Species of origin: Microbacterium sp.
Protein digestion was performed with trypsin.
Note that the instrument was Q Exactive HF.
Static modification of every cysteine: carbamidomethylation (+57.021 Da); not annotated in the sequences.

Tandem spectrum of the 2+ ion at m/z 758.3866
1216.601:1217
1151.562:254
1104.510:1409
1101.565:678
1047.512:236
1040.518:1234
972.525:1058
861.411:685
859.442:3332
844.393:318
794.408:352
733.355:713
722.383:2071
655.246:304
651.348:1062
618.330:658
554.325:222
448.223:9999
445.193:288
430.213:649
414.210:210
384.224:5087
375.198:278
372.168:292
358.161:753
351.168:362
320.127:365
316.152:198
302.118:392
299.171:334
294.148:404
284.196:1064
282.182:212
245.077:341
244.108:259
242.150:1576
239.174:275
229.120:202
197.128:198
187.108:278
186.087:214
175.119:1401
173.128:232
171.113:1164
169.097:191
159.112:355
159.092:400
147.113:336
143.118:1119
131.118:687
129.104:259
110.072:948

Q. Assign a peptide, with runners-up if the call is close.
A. GLIQGWQDGIPGM[Oxidation]K - 0.99

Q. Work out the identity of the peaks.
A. 448.22 y4 | 384.22 y4-CH4SO | 242.15 internal IQ | 1104.51 y10 | 1040.52 y10-CH4SO | 171.11 b2 | 143.12 a2 | 284.20 b3 | 733.36 y7 | 861.41 y8 | 618.33 y6 | 430.21 y4-H2O | 294.15 y2 | 159.09 imm(W) | 302.12 internal PGM[Oxidation] | 351.17 y3 | 147.11 y1 | 299.17 internal IQG | 844.39 y8-NH3 | 372.17 internal QGW | 244.11 internal GW | 129.10 y1-H2O | 186.09 internal QG
Looks chimeric with: VSIDELHAYLAER/2 at m/z 758.39, with 175.12 y1 | 187.11 b2 | 375.20 y3 | 651.35 y5 | 722.38 y6 | 794.41 b7 | 859.44 y7 | 972.53 y8 | 1101.57 y9 | 1216.60 y10